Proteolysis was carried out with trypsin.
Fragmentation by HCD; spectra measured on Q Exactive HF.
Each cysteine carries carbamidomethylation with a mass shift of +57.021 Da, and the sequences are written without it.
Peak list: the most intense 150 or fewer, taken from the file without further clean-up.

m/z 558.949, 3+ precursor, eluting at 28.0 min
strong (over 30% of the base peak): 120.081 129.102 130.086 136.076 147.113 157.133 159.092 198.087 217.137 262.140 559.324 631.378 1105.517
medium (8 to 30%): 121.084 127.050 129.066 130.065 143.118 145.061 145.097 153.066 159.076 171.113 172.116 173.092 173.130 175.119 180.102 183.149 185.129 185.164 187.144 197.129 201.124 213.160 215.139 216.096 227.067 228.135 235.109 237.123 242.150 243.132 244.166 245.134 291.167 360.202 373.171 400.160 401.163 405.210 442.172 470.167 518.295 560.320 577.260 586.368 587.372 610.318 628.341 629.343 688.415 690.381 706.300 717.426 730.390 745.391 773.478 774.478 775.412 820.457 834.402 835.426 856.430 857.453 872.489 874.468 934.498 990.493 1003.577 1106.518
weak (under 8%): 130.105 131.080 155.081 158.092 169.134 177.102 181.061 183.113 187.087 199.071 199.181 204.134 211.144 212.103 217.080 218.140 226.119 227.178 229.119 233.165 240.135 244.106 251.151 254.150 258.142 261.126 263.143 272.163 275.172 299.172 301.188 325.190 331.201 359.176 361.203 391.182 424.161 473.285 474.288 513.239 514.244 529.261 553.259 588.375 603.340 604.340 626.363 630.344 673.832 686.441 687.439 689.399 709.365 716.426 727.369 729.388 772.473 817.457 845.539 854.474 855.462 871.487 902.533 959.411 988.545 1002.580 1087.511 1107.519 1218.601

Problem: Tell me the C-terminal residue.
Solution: Lysine (K).

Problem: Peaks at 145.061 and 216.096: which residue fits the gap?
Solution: With a residue mass of 71.037, alanine (A) matches the gap of 71.035.

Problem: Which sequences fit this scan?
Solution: GSALGALN(deam)GVKEWEDK
Confidence in the match: high, 99%
Next best: nothing close

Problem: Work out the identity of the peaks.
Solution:
127.050 → b(2)-H2O
129.102 → y(1)-H2O
130.086 → y(1)-NH3
130.105 → y(1)-H2O isotope
145.061 → b(2)
147.113 → y(1)
159.092 → W immonium
187.087 → y(3)-H2O^2+
198.087 → b(3)-H2O
216.096 → b(3)
242.150 → internal-ALG
254.150 → internal-SAL-H2O
262.140 → y(2)
263.143 → y(2) isotope
272.163 → internal-SAL
373.171 → y(3)-H2O
391.182 → y(3)
553.259 → y(9)^2+
577.260 → y(4)
673.832 → y(12)^2+
706.300 → y(5)
834.402 → y(6)
990.493 → y(8)
1087.511 → y(9)-H2O
1105.517 → y(9)
1106.518 → y(9) isotope
1107.519 → y(9) 2nd isotope
1218.601 → y(10)

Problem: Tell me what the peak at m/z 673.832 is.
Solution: The signal at m/z 673.832 corresponds to y(12)^2+, namely the last 12 residues (GALNGVKEWEDK), charge 2+.

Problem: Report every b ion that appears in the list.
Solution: b2 and b3.

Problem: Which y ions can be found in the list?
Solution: y1, y2, y3, y4, y5, y6, y8, y9, y10 and y12.